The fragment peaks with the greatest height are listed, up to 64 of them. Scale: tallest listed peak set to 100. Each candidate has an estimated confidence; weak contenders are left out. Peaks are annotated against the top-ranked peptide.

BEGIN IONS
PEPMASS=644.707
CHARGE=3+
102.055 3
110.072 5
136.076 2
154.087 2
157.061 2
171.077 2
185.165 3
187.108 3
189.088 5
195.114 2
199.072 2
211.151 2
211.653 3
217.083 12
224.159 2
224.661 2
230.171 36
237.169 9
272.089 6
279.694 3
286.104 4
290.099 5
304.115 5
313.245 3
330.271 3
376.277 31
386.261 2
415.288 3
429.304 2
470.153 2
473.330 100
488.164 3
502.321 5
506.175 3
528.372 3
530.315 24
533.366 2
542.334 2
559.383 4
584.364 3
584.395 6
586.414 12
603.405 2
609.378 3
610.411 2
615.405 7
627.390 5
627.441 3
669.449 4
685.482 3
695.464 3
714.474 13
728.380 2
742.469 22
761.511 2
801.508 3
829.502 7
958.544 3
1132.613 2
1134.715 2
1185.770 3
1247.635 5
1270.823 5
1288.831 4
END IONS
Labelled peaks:
473.330 → y2
230.171 → intact tag
376.277 → y1
530.315 → b3
742.469 → b5
714.474 → a5
217.083 → int. SE
586.414 → y3
237.169 → y2(2+)
829.502 → b6
272.089 → int. SSD-H2O
1247.635 → b10
290.099 → int. SSD
189.088 → int. SE-CO
304.115 → int. SES
502.321 → a3
286.104 → int. SES-H2O
528.372 → int. GK(tmt)L
801.508 → a6
187.108 → int. VS
685.482 → y4
958.544 → b7
102.055 → Imm-E
627.441 → int. GK(tmt)LV
415.288 → int. GK(tmt)
199.072 → int. SE-H2O
1132.613 → b9
Possible identities: {"DGK(tmt)LVSESSDVLPK(tmt)": "99%"}
Elemental formula: C79[13C]8H148N18[15N]2O28; Calculated mass: 1931.0981 Da; Matched intensity: 75%; From protein: Keratin, type II cytoskeletal 8 (KRT8, P05787); Position in protein: 470-483; Organism: Homo sapiens; Measured neutral mass: 1931.099 Da; Residues whose order the peaks leave open: D1-K3, L4-V5

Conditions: Sample origin: Homo sapiens. Experimental condition: strain: iPSC line with NKX2-1 GFP and SFTPC tdTomato reporters; material: iPSC-derived alveolar epithelial type 2 cells; genotype: doxycycline-inducible KRAS G12D in AAVS1; extract: whole proteome; tmt mix: doxycycline vs vehicle. For digestion, trypsin was used. Recorded on Q Exactive HF-X. Fragment m/z values are singly charged equivalents where a charge could be assigned, and as recorded otherwise.